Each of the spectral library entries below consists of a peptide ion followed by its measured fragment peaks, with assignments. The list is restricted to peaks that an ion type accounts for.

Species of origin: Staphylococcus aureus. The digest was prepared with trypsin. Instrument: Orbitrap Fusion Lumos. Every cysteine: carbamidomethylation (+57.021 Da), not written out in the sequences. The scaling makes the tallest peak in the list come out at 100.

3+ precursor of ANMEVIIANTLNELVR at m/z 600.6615
169.061/12.3 <b2-NH3>
186.087/16.7 <b2>
229.119/15.1 <internal-EV>
261.092/14.3 <internal-ME>
274.186/9.8 <y2>
300.101/12.2 <b3-NH3>
516.323/17.9 <y4>
630.361/100.0 <y5>
658.327/17.3 <b6>
743.442/34.6 <y6>
844.493/18.5 <y7>
941.513/19.8 <y8-NH3>
958.539/55.0 <y8>
1011.553/37.1 <y9-H2O>
1029.582/64.7 <y9>
Match probability: 0.99